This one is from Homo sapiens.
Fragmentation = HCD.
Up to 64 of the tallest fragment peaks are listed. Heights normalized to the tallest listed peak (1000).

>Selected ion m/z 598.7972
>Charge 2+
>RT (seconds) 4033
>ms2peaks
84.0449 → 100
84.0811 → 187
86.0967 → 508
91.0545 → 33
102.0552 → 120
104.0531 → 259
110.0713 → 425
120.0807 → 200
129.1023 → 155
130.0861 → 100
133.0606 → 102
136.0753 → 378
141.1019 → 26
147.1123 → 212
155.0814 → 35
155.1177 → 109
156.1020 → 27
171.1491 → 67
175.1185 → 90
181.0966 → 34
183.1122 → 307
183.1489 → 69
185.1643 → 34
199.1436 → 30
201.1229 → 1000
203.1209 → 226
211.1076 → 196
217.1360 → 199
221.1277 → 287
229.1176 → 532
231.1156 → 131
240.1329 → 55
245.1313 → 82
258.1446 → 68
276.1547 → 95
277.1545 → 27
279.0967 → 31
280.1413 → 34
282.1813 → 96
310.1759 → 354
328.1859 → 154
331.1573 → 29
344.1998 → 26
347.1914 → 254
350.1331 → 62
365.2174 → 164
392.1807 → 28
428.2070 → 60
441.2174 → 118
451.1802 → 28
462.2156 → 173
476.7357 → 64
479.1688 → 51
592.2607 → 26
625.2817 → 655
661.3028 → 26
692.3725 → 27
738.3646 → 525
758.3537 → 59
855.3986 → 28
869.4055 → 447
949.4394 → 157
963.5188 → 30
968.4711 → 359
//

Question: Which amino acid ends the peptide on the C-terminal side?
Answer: Lysine [K].

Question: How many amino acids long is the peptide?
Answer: Number of residues: 10.

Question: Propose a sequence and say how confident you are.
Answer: EVVMIYDAEK
Chance of being right: 99%
Runners-up: none close

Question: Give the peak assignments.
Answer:
84.0449: immonium E-H2O
84.0811: immonium K-NH3
86.0967: immonium L/I
102.0552: a1+
104.0531: immonium M
129.1023: y1-H2O+
130.0861: y1-NH3+
136.0753: immonium Y
147.1123: y1+
171.1491: int. VV-CO
199.1436: int. VV
201.1229: a2+
203.1209: int. VM-CO
211.1076: b2-H2O+
217.1360: int. MI-CO
229.1176: b2+
231.1156: int. VM
245.1313: int. MI
258.1446: y2-H2O+
276.1547: y2+
277.1545: int. IY
279.0967: int. YD
310.1759: b3-H2O+
328.1859: b3+
344.1998: int. VMI
347.1914: y3+
350.1331: int. YDA
392.1807: int. IYD
441.2174: b4-H2O+
462.2156: y4+
625.2817: y5+
738.3646: y6+
869.4055: y7+
968.4711: y8+

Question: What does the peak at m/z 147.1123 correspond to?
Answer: Peak m/z 147.1123 -> y1+: the last residue (K), charge 1+.

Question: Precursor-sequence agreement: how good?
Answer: The m/z calculates to 598.7970, so the error is +0.3 ppm.

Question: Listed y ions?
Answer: y1, y2, y3, y4, y5, y6, y7 and y8.